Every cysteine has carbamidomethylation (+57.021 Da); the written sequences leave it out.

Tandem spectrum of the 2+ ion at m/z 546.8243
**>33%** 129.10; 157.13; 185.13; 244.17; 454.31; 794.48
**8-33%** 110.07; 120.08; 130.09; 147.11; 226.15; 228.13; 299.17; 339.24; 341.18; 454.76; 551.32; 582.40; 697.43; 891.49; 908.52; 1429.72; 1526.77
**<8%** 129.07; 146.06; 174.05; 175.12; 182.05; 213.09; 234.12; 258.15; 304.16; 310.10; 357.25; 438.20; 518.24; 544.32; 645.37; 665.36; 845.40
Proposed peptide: ALNPDKPLPK 99%
Mods: none
Monoisotopic mass: 1091.6339 Da
Precursor mass error: +0.1 ppm
Matched intensity: 80%
Identified fragments: y1-H2O 129.10; y1-NH3 130.09; y1 147.11; a2 157.13; b2 185.13; PD internal 213.09; y2-H2O 226.15; LN internal 228.13; y2 244.17; b3 299.17; y3-H2O 339.24; PDK internal 341.18; y3 357.25; y4 454.31; y8++ 454.76; PDKPL internal 551.32; y5 582.40; y6 697.43; y7 794.48; y8-NH3 891.49; y8 908.52

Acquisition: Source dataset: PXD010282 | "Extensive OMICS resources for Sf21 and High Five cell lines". Species listed for the study: Spodoptera frugiperda and Trichoplusia ni. Sample conditions: strain: Sf21; material: cells; extract: tryptic peptides, high pH reversed-phase prefractionated; method: MaxQuant Andromeda peak list, HCD FTMS. Protease for the digest: trypsin. The peak lists were processed by MaxQuant, which moves fragments of known charge to their 1+ m/z.